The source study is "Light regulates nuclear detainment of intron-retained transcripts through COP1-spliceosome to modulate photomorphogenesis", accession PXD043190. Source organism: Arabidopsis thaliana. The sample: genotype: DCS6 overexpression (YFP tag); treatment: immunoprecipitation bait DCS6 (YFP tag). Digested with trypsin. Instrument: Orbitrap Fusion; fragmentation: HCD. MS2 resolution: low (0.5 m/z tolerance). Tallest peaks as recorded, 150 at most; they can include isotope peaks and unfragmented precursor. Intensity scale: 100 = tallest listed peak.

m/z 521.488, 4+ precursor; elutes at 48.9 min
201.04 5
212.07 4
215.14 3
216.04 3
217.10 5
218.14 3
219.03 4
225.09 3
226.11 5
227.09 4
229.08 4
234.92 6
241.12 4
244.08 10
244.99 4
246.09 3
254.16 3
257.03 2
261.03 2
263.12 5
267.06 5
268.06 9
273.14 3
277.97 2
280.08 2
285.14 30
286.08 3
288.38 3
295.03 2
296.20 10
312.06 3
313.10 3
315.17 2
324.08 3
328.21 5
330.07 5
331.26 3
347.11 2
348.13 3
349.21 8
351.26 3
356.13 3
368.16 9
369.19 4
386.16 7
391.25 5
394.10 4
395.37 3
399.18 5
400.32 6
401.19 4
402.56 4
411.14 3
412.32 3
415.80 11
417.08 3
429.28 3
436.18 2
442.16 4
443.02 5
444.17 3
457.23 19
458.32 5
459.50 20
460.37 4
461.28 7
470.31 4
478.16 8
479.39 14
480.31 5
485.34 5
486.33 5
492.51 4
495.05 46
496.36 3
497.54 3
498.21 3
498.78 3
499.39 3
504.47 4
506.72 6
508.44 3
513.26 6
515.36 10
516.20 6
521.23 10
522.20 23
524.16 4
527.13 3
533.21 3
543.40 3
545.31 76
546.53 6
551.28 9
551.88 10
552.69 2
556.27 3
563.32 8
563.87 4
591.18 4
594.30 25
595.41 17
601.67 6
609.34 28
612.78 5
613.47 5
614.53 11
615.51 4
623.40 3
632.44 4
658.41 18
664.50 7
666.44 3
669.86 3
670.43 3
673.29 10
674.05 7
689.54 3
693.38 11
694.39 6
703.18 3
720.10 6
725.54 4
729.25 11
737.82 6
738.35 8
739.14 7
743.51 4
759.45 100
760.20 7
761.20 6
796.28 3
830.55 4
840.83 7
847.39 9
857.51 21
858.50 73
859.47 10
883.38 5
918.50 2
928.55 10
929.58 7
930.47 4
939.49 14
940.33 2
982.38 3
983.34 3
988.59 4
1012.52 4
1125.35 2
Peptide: FDQSMEEDIASHVHGPQR - almost certain
PTMs: none
Chemical formula: C87H131N27O31S
Monoisotopic mass: 2081.9225 Da
Explained intensity: 20%
Bonds covered: 11 of 17
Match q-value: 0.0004
Marked peaks: 263.12 (b2), 285.14 (y2-H2O), 368.16 (y10(3+)), 391.25 (b3), 415.80 (y7(2+)), 457.23 (y4), 458.32 (y4 M+1), 459.50 (y8(2+)), 478.16 (b4), 495.05 (y9(2+)), 551.28 (y10(2+)), 594.30 (y5), 673.29 (y12(2+)), 693.38 (y6), 694.39 (y6 M+1), 847.39 (y15(2+)), 982.38 (b8), 988.59 (y9)